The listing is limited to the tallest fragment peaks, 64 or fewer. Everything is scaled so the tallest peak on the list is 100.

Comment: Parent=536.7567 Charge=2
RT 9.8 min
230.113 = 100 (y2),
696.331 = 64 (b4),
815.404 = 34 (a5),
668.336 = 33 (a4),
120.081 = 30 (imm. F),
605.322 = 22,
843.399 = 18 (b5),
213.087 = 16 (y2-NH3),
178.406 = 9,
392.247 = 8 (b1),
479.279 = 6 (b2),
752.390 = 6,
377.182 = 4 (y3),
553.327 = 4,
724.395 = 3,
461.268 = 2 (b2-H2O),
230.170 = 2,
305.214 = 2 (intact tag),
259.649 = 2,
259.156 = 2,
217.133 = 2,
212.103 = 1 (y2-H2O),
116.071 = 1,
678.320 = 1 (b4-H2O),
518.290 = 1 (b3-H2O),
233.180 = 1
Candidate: [TMTpro]-SSGC[Carbamidomethyl]FPN
How sure: 0.95
Elemental formula: C39[13C]7H70N10[15N]2O15S
Theoretical neutral mass: 1071.4980 Da
Mass error: +0.8 ppm
Intensity explained: 86%
Bond coverage: 4 of 6
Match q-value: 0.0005
Peptide ends: one end was not made by the enzyme
Order not shown by the fragments: G3-C4, P6-N7

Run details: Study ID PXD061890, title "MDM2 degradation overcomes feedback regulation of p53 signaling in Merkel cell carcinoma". Taxon: Homo sapiens. Digestion of the proteins employed trypsin. Data were collected with HCD fragmentation on Orbitrap Fusion Lumos.